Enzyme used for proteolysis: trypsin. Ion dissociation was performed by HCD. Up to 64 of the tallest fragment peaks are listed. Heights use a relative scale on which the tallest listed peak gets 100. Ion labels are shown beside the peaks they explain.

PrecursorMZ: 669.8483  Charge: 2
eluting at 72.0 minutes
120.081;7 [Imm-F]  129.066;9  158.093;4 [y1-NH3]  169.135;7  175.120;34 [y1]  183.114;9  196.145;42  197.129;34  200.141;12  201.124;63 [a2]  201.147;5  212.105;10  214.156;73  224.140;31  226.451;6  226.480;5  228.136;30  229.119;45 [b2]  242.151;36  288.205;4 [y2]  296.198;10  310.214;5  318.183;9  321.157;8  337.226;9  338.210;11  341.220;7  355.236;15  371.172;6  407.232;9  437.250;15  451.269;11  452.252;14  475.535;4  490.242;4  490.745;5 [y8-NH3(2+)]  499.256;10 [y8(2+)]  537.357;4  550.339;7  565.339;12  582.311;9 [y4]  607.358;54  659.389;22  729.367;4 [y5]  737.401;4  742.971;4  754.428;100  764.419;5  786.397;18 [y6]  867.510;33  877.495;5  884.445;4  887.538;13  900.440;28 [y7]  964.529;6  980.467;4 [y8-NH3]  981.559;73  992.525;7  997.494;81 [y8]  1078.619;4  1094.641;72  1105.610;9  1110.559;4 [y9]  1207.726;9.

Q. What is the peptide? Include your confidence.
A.
#1 DLIPNGFYMLR	98%
Probable co-eluting peptide: QLLNIFGIVYR, charge 2, m/z 668.39; its peaks: b2 242.151, b3 355.236, y3 437.250, y4 550.339, y5 607.358, y6 754.428, y7 867.510, y8 981.559, y9 1094.641, y10 1207.726